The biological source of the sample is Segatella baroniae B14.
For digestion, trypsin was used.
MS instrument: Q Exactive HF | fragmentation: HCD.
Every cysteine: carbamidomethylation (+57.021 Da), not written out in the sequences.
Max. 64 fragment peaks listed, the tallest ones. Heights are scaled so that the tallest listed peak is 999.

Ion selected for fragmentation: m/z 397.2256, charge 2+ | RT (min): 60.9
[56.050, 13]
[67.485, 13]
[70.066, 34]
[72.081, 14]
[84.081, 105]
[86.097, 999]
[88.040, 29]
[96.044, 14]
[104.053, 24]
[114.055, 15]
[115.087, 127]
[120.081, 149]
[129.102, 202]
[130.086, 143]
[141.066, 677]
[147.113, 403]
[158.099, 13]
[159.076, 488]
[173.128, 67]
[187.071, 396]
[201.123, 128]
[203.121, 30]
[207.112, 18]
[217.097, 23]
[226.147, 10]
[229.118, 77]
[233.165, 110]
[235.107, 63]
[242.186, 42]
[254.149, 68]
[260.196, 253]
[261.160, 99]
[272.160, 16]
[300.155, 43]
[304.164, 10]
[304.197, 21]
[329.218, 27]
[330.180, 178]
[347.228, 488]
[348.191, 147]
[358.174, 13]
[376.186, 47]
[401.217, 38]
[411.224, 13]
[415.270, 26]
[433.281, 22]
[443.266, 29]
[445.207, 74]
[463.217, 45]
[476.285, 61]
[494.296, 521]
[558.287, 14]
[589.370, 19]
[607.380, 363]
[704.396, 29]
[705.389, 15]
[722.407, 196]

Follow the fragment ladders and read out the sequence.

Precursor (2+) at m/z 397.2256: neutral mass 792.437 Da.

For the y series, read from the C-terminus and start from water plus a proton (19.018):
y1 147.113: +128.095 = K
y2 260.196: +113.083 = L/I
y3 347.228: +87.032 = S
y4 494.296: +147.068 = F
y5 607.380: +113.084 = L/I
y6 722.407: +115.027 = D
Between the last y ion and the whole peptide (MH+): 71.04 = A

b series | from N-terminus | start H+ (1.007):
b? 187.071: +186.064 = perhaps W, or A + D, or E + G (order unknown)
b? 300.155: +113.084 = L/I

Record: peptide ADLFSLK, matched; mass 792.438 Da, calculated. Note that the steps do not separate L from I.

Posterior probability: 0.99
Peak annotations:
immonium K-NH3: 84.08
immonium L/I: 86.10
immonium D: 88.04
immonium F: 120.08
y_1-H2O: 129.10
y_1-NH3: 130.09
y_1: 147.11
a_2: 159.08
internal SL-CO: 173.13
b_2: 187.07
internal SL: 201.12
internal FS-CO: 207.11
internal FS-H2O: 217.10
internal DL: 229.12
internal LF-CO: 233.17
internal FS: 235.11
y_2-H2O: 242.19
y_2: 260.20
internal LF: 261.16
a_3: 272.16
b_3: 300.16
y_5++: 304.20
y_3-H2O: 329.22
internal LFS-H2O: 330.18
y_3: 347.23
internal LFS: 348.19
internal DLF: 376.19
internal DLFS: 463.22
y_4-H2O: 476.29
y_4: 494.30
y_5-H2O: 589.37
y_5: 607.38
y_6-H2O: 704.40
y_6: 722.41